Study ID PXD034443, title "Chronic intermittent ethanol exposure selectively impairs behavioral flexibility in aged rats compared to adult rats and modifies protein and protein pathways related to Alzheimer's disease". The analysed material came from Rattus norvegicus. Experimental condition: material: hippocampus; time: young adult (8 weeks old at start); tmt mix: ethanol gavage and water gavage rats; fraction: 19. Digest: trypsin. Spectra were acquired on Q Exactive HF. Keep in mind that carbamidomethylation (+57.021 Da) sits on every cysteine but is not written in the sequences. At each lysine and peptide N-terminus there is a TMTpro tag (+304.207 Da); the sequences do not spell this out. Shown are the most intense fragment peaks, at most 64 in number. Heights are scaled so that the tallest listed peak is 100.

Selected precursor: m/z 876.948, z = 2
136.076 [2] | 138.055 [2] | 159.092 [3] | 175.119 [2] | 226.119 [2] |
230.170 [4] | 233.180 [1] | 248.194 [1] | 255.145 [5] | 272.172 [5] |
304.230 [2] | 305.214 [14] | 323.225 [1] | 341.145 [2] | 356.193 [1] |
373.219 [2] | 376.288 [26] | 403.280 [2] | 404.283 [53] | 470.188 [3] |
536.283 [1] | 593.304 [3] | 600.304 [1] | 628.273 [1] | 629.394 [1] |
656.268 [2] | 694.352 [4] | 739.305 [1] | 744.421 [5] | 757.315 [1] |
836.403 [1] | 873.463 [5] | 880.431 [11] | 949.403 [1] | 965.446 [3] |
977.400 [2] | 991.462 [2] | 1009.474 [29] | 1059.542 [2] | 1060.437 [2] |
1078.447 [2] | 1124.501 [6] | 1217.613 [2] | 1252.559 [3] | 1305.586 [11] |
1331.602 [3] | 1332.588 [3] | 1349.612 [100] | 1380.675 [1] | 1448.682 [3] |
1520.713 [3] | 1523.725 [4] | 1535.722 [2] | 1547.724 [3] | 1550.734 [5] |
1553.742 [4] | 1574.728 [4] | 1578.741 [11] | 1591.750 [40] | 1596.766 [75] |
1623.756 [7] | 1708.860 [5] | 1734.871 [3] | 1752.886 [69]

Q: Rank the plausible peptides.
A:
1. VPQDEWTGYTPR [high]

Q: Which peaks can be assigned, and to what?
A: 175.119 = y1; 272.172 = y2; 373.219 = y3; 536.283 = y4; 593.304 = y5; 694.352 = y6; 880.431 = y7; 1009.474 = y8; 1124.501 = y9; 1252.559 = y10; 1349.612 = y11; 404.283 = b1; 629.394 = b3; 744.421 = b4; 873.463 = b5; 1059.542 = b6; 1217.613 = b8; 1380.675 = b9; 255.145 = y2-NH3; 356.193 = y3-NH3; 991.462 = y8-H2O; 1331.602 = y11-H2O; 1332.588 = y11-NH3; 376.288 = a1; 1752.886 = p; 226.119 = internal-PQ; 341.145 = internal-PQD; 470.188 = internal-PQDE; 656.268 = internal-PQDEW; 757.315 = internal-PQDEWT; 136.076 = imm(Y); 159.092 = imm(W); 305.214 = whole tag

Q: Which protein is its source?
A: Disks large-associated protein 1 (Dlgap1, P97836), residues 326 to 337.

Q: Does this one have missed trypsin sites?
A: No.

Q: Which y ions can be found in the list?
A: y1, y2, y3, y4, y5, y6, y7, y8, y9, y10 and y11.